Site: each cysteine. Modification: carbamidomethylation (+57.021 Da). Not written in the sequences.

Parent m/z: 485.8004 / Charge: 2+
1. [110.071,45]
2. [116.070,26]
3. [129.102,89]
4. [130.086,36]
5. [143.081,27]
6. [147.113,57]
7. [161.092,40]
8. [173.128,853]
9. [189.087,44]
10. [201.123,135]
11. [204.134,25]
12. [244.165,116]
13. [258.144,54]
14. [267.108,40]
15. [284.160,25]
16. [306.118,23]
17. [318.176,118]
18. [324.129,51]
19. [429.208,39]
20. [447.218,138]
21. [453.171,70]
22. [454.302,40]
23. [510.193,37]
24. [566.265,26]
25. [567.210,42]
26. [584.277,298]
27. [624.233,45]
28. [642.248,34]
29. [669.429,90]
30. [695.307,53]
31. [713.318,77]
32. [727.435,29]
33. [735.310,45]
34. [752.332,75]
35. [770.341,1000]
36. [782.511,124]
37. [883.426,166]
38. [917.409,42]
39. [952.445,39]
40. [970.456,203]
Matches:
- STLSKPIPK | 90%
PTMs: none
Chemical formula: C44H79N11O13
Calculated monoisotopic mass: 969.5859 Da
Mass error: +0.4 ppm
Bond coverage: 5 of 8
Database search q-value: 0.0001
Stretches of unproven order: S1-T2, S4-K5, P6-I7
Ion assignments: 147.113 y1+ | 244.165 y2+ | 454.302 y4+ | 669.429 y6+ | 782.511 y7+ | 189.087 b2+ | 727.435 b7+ | 129.102 y1-H2O+ | 130.086 y1-NH3+ | 284.160 b3-H2O+ | 161.092 a2+

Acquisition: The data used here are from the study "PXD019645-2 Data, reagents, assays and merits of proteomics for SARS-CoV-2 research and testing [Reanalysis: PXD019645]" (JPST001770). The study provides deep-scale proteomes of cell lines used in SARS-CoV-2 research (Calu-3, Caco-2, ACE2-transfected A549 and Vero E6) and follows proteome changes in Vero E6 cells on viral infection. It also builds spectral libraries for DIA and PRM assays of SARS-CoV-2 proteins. Digested with trypsin. Measurements were performed with Orbitrap Fusion Lumos as the instrument.